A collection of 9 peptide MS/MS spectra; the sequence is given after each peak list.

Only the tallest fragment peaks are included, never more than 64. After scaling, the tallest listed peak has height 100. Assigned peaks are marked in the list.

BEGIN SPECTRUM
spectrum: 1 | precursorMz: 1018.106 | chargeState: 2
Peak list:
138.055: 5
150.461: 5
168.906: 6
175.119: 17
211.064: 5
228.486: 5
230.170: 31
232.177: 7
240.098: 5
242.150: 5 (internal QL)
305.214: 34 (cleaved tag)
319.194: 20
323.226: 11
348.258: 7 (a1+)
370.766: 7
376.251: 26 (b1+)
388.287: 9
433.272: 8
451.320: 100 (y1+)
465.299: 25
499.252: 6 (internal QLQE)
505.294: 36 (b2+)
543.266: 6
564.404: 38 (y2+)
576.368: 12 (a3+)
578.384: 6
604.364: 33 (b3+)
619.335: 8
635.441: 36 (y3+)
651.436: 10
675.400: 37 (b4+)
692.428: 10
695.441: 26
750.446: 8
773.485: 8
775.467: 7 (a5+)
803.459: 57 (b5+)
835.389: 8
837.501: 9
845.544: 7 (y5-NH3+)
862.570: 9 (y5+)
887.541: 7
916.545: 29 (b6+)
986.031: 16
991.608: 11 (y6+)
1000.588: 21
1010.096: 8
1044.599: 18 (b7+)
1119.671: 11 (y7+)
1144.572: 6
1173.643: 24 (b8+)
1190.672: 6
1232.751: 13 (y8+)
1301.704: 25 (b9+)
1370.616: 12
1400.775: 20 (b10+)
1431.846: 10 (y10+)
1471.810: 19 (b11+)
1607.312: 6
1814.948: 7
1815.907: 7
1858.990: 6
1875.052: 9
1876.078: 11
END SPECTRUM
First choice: (tmtpro)-AEVAQLQEQVALK(tmtpro), 0.99

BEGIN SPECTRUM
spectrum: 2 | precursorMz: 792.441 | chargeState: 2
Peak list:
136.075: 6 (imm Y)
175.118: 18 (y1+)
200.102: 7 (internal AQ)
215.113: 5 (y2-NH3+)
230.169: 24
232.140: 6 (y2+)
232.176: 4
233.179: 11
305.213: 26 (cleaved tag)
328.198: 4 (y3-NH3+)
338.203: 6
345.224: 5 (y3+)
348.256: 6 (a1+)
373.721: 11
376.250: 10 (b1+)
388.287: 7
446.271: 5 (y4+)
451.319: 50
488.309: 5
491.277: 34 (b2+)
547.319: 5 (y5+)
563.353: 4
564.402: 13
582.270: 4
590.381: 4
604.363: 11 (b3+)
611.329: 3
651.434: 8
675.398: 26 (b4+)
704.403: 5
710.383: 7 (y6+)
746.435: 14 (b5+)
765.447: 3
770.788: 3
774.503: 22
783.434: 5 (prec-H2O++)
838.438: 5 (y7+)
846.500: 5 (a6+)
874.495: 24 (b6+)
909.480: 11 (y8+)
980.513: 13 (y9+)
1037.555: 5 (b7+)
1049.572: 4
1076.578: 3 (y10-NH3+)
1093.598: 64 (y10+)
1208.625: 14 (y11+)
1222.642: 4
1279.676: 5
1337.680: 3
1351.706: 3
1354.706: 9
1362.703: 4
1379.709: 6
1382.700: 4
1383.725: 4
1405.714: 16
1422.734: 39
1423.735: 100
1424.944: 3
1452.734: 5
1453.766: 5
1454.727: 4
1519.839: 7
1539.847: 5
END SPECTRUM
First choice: (tmtpro)-ADLAAQYTTIGR, 0.99

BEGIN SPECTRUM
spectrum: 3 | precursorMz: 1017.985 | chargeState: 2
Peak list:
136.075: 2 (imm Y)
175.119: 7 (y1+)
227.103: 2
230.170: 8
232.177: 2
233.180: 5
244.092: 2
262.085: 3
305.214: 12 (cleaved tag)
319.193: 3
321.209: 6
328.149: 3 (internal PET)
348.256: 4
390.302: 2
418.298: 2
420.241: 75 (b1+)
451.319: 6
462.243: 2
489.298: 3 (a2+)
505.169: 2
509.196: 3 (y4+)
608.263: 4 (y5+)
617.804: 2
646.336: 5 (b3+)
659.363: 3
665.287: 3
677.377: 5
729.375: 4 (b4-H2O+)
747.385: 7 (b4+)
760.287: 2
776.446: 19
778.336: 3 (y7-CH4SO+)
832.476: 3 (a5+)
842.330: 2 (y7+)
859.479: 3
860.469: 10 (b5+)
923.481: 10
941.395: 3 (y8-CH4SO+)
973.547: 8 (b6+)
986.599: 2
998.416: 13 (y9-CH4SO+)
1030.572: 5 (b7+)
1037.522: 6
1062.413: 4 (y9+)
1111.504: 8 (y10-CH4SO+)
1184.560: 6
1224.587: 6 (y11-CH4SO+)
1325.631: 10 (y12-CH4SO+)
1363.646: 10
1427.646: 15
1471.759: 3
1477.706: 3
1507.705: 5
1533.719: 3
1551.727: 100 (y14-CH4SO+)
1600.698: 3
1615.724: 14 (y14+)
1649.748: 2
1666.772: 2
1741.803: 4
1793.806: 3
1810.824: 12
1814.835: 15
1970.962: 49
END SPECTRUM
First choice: [+304.2071]-DPETLLGYSM[+15.9949]VGC[+45.9877]QR, 0.90

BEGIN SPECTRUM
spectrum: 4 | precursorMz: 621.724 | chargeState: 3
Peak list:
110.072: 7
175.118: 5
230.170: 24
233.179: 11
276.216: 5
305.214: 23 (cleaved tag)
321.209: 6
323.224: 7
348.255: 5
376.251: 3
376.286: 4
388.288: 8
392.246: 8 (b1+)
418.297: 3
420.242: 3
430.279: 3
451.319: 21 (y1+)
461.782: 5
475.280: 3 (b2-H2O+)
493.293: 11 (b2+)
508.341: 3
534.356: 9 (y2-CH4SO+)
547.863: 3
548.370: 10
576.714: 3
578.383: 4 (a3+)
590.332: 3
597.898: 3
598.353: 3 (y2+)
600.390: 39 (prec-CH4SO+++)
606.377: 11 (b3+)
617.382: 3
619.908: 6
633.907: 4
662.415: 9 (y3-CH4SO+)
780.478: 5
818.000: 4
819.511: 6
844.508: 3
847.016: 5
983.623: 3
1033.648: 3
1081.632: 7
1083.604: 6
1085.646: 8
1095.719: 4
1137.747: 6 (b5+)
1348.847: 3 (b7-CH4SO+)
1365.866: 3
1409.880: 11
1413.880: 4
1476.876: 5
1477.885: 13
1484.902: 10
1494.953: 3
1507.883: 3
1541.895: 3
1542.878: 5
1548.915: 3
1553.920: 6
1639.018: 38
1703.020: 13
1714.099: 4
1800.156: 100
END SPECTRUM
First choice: (tmtpro)-STIVK(tmtpro)QM(ox)K(tmtpro), 0.90

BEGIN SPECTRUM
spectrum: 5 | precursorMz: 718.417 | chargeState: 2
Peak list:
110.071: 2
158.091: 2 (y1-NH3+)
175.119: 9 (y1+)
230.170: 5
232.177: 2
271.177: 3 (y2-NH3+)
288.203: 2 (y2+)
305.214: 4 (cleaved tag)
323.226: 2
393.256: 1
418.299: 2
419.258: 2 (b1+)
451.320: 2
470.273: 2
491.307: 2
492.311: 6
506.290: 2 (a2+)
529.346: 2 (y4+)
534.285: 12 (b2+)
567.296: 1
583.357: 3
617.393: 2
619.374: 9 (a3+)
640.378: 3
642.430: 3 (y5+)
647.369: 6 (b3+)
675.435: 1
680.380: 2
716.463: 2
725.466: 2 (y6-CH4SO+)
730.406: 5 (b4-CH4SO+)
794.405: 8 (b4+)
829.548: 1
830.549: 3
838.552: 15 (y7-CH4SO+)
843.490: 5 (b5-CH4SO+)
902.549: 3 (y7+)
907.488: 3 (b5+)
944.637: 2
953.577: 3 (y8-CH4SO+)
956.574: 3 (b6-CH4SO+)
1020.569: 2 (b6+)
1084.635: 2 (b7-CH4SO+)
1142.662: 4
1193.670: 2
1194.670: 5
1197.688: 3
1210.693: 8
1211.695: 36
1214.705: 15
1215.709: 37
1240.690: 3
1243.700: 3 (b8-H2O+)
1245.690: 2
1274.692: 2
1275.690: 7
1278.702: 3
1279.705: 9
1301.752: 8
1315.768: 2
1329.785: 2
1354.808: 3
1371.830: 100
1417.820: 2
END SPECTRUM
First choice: (tmtpro)-NDIM(ox)LLQLR, 0.99

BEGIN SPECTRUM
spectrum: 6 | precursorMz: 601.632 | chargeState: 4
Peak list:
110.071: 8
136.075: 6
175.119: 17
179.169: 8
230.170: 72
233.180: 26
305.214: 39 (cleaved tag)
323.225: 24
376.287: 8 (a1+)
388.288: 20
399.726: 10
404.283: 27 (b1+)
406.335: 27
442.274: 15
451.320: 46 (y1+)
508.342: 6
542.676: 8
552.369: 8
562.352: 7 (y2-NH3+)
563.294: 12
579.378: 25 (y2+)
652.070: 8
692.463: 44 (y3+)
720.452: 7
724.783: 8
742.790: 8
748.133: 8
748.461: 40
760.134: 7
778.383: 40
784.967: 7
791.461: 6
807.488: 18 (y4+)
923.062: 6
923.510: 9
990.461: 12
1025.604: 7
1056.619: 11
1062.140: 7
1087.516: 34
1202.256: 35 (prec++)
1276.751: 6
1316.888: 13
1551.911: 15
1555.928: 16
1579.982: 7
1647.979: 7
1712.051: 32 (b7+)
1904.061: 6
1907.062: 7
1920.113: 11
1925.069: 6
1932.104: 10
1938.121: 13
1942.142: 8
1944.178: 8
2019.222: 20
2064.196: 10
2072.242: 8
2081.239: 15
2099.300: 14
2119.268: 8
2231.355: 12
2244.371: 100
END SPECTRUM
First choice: (tmtpro)-VK(tmtpro)VNK(tmtpro)DDIQK(tmtpro), 0.99

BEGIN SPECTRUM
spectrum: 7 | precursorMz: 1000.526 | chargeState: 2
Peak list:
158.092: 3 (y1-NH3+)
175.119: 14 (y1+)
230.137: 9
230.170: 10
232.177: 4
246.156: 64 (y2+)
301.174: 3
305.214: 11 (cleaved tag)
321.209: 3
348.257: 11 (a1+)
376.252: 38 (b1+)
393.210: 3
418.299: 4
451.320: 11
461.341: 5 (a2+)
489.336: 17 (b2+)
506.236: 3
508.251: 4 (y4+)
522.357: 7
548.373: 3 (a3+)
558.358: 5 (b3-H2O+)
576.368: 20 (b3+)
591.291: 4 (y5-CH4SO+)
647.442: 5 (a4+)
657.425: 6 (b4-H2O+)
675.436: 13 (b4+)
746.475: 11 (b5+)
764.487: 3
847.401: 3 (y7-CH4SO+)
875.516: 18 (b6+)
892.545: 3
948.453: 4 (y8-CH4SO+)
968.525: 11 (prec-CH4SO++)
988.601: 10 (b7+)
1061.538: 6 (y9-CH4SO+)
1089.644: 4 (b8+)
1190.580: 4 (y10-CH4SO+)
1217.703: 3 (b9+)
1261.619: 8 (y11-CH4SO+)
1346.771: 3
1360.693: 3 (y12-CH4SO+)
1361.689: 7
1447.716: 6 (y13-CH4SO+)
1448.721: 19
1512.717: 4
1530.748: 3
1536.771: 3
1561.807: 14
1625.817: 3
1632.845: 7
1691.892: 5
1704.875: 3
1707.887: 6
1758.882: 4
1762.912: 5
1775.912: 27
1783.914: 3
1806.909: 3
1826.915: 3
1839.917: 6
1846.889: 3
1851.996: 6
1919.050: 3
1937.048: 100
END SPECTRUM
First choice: (tmtpro)-ALSVAELTQQM(ox)FDAR, 0.99

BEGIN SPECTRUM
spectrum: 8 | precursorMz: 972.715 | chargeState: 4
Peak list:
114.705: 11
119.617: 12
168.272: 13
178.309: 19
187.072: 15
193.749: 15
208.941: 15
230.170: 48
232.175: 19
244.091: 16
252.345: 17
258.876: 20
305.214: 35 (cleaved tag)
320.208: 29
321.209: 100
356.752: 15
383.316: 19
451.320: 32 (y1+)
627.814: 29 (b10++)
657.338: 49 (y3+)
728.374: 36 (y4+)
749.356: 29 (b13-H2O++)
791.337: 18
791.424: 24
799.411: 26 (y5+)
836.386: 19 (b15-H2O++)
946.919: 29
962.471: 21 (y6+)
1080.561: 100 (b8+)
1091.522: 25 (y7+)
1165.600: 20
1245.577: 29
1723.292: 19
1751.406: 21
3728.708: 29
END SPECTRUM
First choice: [+304.2071]-RVSGSSSDSSSSSSSSDSEAEGK[+304.2071]EYAAGC[+45.9877]K[+304.2071], 0.90

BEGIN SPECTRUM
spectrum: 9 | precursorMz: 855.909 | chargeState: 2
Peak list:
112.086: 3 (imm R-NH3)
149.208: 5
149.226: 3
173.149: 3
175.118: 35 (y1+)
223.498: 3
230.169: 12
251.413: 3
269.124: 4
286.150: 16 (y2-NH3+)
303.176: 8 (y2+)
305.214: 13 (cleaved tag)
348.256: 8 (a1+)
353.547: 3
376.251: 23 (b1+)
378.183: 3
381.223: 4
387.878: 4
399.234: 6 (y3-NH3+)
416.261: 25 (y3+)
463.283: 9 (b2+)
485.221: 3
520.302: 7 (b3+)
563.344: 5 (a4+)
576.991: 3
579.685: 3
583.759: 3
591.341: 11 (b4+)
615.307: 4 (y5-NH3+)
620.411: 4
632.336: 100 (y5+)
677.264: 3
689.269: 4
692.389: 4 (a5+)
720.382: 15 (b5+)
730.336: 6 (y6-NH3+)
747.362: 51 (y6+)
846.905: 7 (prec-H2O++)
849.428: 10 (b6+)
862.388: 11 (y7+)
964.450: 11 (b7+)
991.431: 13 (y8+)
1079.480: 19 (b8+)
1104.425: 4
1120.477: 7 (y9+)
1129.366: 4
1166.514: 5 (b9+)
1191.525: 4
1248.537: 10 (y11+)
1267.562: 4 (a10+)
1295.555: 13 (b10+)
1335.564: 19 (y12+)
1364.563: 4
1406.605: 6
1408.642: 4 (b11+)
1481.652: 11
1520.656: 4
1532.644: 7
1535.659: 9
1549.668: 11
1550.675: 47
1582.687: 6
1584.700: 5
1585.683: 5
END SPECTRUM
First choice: (tmtpro)-ASGAEEDDSELQR, 0.99

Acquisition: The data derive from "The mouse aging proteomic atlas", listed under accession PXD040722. The analysed material came from Mus musculus. Protein cleavage by trypsin. Instrument for these spectra: Orbitrap Fusion Lumos.